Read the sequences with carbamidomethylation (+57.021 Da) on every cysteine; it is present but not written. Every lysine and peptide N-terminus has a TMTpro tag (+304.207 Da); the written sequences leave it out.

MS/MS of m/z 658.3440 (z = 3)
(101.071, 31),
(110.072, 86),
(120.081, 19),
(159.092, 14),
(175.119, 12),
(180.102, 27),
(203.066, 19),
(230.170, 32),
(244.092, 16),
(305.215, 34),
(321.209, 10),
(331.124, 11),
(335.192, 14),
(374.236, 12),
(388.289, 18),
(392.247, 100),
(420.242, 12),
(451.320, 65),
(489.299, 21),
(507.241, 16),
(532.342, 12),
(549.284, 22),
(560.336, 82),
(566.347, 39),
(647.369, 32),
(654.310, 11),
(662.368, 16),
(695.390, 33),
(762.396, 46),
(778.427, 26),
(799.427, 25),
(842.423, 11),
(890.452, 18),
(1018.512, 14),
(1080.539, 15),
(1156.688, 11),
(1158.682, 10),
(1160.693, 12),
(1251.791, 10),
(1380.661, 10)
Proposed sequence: SPASDQQLM(+15.99)EDK 99%
Theoretical neutral mass: 1972.0069 Da
Mass error: +1.7 ppm
Intensity explained: 60%
Peak labels: Q immonium = 101.07, internal SD = 203.07, internal DQ = 244.09, cleaved tag = 305.22, internal SDQ = 331.12, b1 = 392.25, y1 = 451.32, b2 = 489.30, a3 = 532.34, b3 = 560.34, y2 = 566.35, b4 = 647.37, y3 = 695.39, b5 = 762.40, y4-64 = 778.43, y4 = 842.42, b6 = 890.45, b7 = 1018.51

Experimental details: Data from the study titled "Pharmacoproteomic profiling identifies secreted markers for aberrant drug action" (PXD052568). Material from Homo sapiens was analysed. Experimental condition: strain: HepaRG. The proteins were cleaved with trypsin.